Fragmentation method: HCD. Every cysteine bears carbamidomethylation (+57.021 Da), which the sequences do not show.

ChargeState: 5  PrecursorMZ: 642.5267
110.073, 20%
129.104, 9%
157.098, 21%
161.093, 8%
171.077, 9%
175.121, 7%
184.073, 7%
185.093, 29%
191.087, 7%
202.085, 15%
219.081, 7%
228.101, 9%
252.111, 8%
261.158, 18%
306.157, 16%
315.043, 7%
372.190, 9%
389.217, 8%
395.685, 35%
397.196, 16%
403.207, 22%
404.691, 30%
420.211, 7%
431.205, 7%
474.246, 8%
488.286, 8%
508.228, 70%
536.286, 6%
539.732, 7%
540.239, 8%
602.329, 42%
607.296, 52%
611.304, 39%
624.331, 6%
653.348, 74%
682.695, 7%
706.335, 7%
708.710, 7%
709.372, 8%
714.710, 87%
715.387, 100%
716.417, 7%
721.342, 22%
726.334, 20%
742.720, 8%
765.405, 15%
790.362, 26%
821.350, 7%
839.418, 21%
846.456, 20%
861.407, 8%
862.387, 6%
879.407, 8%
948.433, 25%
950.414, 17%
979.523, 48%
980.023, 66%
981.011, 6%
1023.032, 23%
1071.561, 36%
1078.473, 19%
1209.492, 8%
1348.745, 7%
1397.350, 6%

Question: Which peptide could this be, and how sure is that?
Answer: {"HNQQVNSASTPSPEQLRPGDLILDHAGGNR": "99%"}

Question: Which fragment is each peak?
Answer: 175.12 y1; 403.21 y4; 474.25 y5; 611.30 y6; 306.16 y6²⁺; 726.33 y7; 839.42 y8; 420.21 y8²⁺; 979.52 y18²⁺; 653.35 y18³⁺; 1023.03 y19²⁺; 1071.56 y20²⁺; 714.71 y20³⁺; 252.11 b2; 508.23 b4; 607.30 b5; 721.34 b6; 404.69 b7²⁺; 879.41 b8; 790.36 b7-H2O; 395.69 b7-H2O²⁺; 861.41 b8-H2O; 862.39 b8-NH3; 431.21 b8-H2O²⁺; 948.43 b9-H2O; 157.10 int(PS-CO); 184.07 int(NS-H2O); 185.09 int(PS); 202.09 int(NS); 372.19 int(VNSA); 110.07 immonium H; 980.02 y18²⁺+i

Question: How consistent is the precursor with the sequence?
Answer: Theoretical m/z = 642.5227, thus error = +6.3 ppm.

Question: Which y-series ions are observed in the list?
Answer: y1, y4, y5, y6, y7, y8, y18, y19 and y20.